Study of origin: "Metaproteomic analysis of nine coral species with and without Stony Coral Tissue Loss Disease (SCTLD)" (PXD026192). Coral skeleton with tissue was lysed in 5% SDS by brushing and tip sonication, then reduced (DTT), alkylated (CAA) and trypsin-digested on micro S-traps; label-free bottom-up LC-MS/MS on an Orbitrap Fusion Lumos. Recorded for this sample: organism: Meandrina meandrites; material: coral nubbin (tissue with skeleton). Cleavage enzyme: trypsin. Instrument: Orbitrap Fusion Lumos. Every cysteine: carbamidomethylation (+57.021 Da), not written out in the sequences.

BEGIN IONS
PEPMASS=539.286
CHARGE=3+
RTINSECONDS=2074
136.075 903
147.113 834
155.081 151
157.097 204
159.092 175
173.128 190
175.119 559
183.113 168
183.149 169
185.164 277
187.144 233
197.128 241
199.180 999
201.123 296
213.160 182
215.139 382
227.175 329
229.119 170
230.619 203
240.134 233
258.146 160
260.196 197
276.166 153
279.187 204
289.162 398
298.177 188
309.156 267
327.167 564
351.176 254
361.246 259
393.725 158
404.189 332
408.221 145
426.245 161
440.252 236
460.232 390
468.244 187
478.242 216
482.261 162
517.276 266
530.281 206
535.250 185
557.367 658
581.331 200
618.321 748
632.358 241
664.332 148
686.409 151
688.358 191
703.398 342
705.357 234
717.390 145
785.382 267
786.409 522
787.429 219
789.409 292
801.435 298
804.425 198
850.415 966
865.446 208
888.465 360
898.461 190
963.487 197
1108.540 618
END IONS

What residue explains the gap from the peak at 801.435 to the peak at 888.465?
A gap of 87.030 fits serine (S), residue mass 87.032.

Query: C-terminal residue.
Residue: lysine (K).

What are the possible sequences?
* EKVELESDEPVTIK [0.99]

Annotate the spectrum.
147.113 y1, 557.367 y5, 888.465 y8, 801.435 y7, 361.246 y3, 240.134 b2-H2O, 279.187 y5^2, 581.331 b5-H2O, 260.196 y2, 468.244 b4-H2O, 258.146 b2, 686.409 y6

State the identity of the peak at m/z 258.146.
Peak m/z 258.146 -> b2: the first 2 residues (EK), charge 1+.

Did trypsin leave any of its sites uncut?
The missed-cleavage count is 1, with no cut after K2.

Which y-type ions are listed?
y1, y2, y3, y5, y6, y7 and y8.